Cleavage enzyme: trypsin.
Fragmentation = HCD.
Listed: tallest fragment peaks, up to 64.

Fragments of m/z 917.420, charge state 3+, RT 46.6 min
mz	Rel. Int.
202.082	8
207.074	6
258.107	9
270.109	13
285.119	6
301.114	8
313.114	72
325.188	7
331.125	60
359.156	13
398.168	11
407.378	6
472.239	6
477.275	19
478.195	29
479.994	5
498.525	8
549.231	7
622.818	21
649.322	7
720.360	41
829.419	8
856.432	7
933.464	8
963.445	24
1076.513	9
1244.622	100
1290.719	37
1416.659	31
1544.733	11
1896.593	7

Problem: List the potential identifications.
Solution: (carb)-GTEFAESADAALQGDPALQDAGDSSRK (prob. 0.99)

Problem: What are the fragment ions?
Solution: [(1244.622, "y12"), (313.114, "b3-H2O"), (331.125, "b3"), (720.360, "y7"), (1416.659, "y14"), (478.195, "b4"), (963.445, "y9"), (622.818, "y12^2"), (477.275, "y4"), (359.156, "int. AESA"), (270.109, "int. GDP"), (1544.733, "y15"), (398.168, "int. QGDP"), (258.107, "int. ADA"), (1076.513, "y10"), (202.082, "b2"), (829.419, "y16^2"), (301.114, "int. QGD"), (649.322, "y6"), (856.432, "y17-NH3^2"), (549.231, "b5")]

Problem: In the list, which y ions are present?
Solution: y4, y6, y7, y9, y10, y12, y14, y15 and y16.

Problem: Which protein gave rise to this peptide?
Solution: Glycophorin-C (GYPC, P04921), residues 98 to 124.

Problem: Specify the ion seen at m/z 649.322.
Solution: m/z 649.322 corresponds to y6, i.e. the last 6 residues (GDSSRK), charge 1+.

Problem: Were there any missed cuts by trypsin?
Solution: 1: after R26.